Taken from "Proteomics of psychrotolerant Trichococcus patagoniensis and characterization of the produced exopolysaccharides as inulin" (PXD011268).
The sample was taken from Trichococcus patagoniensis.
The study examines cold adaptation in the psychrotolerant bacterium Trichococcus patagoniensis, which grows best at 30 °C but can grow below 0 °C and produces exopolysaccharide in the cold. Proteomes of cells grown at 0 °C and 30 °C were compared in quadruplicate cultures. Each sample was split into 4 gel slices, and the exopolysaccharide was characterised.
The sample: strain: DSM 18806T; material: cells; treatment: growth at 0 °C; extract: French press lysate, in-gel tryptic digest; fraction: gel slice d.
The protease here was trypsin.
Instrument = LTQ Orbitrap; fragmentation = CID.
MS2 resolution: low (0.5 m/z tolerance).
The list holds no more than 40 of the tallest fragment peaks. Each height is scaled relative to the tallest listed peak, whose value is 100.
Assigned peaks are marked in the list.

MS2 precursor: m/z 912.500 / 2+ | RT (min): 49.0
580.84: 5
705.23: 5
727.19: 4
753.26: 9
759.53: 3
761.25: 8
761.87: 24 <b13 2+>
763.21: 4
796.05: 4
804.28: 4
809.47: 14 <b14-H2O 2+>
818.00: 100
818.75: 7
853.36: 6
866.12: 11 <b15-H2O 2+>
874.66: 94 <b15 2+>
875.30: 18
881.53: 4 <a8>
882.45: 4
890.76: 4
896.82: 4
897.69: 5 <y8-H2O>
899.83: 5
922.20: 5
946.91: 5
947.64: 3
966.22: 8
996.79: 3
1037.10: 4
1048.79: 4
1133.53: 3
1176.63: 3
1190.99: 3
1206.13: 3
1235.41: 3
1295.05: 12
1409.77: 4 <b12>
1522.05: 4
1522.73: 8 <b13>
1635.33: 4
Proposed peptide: AVFYSEVLKEENLIIG
Conf.: probable
Modified residues: none; Formula: C85H134N18O26; Calculated mass: 1822.9717 Da; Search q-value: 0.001; Protein match: Putative membrane protein (C8U37_1064, A0A2T5IM19); Measured neutral mass: 1822.985 Da; Order not shown by the fragments: A1-N12